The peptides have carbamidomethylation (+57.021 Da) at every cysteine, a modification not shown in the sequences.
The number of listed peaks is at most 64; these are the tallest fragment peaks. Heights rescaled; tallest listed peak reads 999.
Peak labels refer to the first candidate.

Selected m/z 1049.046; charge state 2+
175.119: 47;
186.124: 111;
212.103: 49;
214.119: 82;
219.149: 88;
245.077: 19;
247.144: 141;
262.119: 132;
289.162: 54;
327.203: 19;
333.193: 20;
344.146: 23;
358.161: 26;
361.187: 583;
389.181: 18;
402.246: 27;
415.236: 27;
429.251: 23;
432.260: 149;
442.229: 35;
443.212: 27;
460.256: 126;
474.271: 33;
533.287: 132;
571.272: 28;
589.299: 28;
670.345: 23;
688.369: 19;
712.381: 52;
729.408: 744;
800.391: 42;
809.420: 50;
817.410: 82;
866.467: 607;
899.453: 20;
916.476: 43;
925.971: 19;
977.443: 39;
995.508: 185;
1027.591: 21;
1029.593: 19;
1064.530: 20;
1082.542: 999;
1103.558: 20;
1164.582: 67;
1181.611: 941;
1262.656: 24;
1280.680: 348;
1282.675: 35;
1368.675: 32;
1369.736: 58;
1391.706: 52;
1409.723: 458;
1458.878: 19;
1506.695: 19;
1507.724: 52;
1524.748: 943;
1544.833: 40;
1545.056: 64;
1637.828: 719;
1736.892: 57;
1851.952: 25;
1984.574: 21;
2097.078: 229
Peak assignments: 175.12 is y1; 186.12 is internal-NV-CO; 214.12 is internal-NV; 219.15 is a2; 245.08 is internal-DE; 247.14 is b2; 262.12 is internal-FN; 289.16 is y2; 327.20 is internal-NVL; 333.19 is a3; 344.15 is internal-DEV; 358.16 is internal-LDE; 361.19 is b3; 402.25 is y3; 432.26 is a4; 442.23 is internal-NVLD; 443.21 is internal-DEVV; 460.26 is b4; 474.27 is internal-FNVL; 533.29 is y4; 688.37 is b6; 712.38 is y6-NH3; 729.41 is y6; 817.41 is b7; 866.47 is y7; 899.45 is b8-NH3; 916.48 is b8; 925.97 is y16 2+; 995.51 is y8; 1064.53 is y9-H2O; 1082.54 is y9; 1164.58 is y10-NH3; 1181.61 is y10; 1280.68 is y11; 1368.68 is b12; 1391.71 is y12-H2O; 1409.72 is y12; 1507.72 is y13-NH3; 1524.75 is y13; 1637.83 is y14; 1736.89 is y15; 2097.08 is parent
Candidate: VFNVLDEVVSEHPVMLNR (confidence 99%)
Modified residues: none
Calculated mass: 2096.0725 Da
Bonds covered: 15 of 17
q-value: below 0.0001
Source protein: DNA-directed RNA polymerase subunit beta' (rpoC, A0AAE6M8H3)
Protein positions: 397-414
Measured neutral mass: 2096.077 Da

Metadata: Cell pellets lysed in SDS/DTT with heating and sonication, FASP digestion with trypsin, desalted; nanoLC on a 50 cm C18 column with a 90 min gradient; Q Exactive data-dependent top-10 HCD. The sample: organism: Treponema phagedenis; material: cell pellet. The sample was digested using trypsin. Instrument for these spectra: Q Exactive.